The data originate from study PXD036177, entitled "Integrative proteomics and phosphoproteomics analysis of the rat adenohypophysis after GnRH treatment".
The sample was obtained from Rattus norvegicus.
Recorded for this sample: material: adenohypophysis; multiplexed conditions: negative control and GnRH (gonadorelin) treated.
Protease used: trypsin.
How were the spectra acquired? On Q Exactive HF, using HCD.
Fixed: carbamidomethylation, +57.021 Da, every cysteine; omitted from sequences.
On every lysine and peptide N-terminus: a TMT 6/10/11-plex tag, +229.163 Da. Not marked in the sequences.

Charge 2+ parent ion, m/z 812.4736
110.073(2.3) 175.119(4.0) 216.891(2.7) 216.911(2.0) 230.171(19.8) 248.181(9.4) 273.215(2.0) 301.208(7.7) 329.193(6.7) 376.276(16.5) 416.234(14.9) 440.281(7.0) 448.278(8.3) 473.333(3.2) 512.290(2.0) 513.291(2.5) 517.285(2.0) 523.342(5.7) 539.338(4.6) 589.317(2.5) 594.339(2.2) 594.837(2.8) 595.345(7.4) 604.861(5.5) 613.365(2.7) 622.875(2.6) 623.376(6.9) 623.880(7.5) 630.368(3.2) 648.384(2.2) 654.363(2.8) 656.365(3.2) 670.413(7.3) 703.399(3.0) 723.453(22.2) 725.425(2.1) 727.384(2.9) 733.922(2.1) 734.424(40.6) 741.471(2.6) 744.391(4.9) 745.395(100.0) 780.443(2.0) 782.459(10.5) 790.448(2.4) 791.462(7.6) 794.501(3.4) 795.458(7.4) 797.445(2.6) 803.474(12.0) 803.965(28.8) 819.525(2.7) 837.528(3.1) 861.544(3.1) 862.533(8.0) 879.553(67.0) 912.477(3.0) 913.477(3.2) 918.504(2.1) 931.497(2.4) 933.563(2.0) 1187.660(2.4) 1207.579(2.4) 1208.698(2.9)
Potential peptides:
* ADTLDPALLRPGR - 99%
Formula: C68[13C]4H123N20[15N]O21
Share of listed intensity explained: 56%
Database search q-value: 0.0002
From protein: 26S proteasome regulatory subunit 6B (Psmc4, Q63570)
Protein's organism: Rattus norvegicus
Precursor neutral mass: 1622.933 Da
Residues the ladder does not order: P6-A7, L8-R10, P11-G12
Assignments: y1 (175.12) | cleaved tag (230.17) | a1 (273.22) | b1 (301.21) | y3 (329.19) | b2 (416.23) | y8++ (440.28) | b3 (517.29) | y11++ (604.86) | b4 (630.37) | b10++ (648.38) | b12++ (725.43) | b5-H2O (727.38) | b5 (745.40) | p-H2O++ (803.47) | p-NH3++ (803.97) | y8-NH3 (862.53) | y8 (879.55) | b7 (913.48) | y11 (1208.70)